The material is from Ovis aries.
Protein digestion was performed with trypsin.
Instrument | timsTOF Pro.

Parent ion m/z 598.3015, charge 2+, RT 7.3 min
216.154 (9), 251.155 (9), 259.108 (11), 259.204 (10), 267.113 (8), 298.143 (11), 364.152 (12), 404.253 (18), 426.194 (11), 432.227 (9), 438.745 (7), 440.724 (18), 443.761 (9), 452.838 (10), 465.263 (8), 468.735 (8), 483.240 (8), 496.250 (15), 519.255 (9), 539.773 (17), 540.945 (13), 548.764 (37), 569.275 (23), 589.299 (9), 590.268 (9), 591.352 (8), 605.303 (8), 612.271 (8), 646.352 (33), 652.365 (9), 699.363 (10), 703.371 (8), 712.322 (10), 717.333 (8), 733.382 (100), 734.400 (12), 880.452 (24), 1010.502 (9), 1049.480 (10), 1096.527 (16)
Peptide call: VSEFSGANKEK
Certainty: 0.99
Mods: none
Explained intensity: 52%
Bonds covered: 6 of 10
Peak annotations:
- y7, 733.382
- y10²⁺, 548.764
- y6, 646.352
- y8, 880.452
- y3, 404.253
- y8²⁺, 440.724
- y10, 1096.527
- y9-H2O²⁺, 496.250
- SEF internal, 364.152
- b3-H2O, 298.143
- b10, 1049.480
- parent-H2O²⁺, 589.299